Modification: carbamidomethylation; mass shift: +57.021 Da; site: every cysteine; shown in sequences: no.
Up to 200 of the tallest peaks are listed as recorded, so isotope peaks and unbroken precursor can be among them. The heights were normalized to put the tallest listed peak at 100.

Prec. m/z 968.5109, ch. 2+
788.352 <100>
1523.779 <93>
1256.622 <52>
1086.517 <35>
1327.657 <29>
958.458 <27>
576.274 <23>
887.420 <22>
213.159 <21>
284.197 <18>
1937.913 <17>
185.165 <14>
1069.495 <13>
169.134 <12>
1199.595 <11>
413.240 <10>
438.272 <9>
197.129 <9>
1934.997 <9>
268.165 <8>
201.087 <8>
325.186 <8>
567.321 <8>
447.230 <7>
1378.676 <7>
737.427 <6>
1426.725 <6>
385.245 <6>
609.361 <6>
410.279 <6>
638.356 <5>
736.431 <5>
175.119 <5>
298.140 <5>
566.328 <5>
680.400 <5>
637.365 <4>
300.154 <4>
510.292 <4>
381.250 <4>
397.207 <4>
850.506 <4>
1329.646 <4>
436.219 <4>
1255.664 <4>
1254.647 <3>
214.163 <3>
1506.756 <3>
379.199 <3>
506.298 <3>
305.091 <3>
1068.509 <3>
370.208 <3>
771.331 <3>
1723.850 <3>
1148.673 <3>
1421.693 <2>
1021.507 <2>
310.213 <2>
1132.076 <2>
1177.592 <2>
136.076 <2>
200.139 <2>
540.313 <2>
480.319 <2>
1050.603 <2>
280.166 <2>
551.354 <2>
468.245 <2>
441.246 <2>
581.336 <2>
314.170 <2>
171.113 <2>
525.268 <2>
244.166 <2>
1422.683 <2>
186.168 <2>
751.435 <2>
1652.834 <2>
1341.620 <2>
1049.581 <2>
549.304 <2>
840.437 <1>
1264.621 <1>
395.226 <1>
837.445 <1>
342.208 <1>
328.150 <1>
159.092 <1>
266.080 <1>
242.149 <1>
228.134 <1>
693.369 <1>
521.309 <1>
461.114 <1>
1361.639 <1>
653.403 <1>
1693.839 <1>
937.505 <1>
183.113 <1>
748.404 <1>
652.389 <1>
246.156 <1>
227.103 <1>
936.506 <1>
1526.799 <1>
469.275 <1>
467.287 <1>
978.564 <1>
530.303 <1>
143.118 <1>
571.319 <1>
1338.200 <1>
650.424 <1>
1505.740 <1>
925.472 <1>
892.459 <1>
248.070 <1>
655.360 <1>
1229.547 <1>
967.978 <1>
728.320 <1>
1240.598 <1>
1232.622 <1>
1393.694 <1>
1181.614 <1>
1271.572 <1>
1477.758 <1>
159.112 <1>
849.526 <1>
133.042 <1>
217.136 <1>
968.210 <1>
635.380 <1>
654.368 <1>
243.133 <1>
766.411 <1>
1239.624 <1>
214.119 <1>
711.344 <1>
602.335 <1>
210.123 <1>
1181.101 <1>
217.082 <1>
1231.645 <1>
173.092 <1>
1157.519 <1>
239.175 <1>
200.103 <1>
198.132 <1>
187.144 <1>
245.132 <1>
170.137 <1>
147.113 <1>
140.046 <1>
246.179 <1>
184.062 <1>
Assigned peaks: y1 +R 175.119, y2 +A 246.156, y4 +SN 447.230, y5 +E 576.274, y7 +PD 788.352, y8 +V 887.420, y9 +A 958.458, y10 +Q 1086.517, y11 +I 1199.595, y12 +G 1256.622, y13 +A 1327.657, y14 +V 1426.725, y15 +P 1523.779, y16 +E 1652.834, y17 +A 1723.850, b2 +LV 213.159, b3 +A 284.197, b4 +E 413.240, b5 +P 510.292, b6 +V 609.361, b7 +A 680.400, b8 +G 737.427, b9 +I 850.506, b10 +Q 978.564, b12 +AV 1148.673, y7-17 771.331, y10-18 1068.509, y10-17 1069.495, y15-17 1506.756, b4-18 395.226, a2 185.165, a4 385.245, int VA-28 143.118, int PV-28 169.134, int VA 171.113, int AE-28 173.092, int PV 197.129, int QA 200.103, int AE 201.087, int ES 217.082, int EP 227.103, int VAG 228.134, int IQ 242.149, int PVA 268.165, int AEP 298.140, int VAE 300.154, int PVAG 325.186, int AGIQ 370.208, int VAEP 397.207, int PVAGI 438.272, int PVAGIQ 566.328, int PV-28 M+1 170.137, a2 M+1 186.168, int PV M+1 198.132, b2 M+1 214.163
Possible peptides:
  LVAEPVAGIQAVPDESNAR (0.99)
Elemental formula: C83H138N24O29 | Monoisotopic mass: 1935.0062 Da | Explained intensity: 77% | From protein: UBC core domain-containing protein (NEMVEDRAFT_v1g137658, A7S6Q0) | Order not fixed by the main ion series: L1-V2, P13-D14, S16-N17

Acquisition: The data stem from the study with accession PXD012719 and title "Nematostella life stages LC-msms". The specimen is from Nematostella vectensis. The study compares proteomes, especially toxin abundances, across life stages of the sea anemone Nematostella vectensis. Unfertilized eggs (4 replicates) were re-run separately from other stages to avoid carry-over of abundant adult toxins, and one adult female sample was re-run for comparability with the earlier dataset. The sample was digested using trypsin. The measurements were made on Q Exactive. These are deconvoluted peaks, so an ion of higher charge, the precursor included, can appear at its 1+ m/z.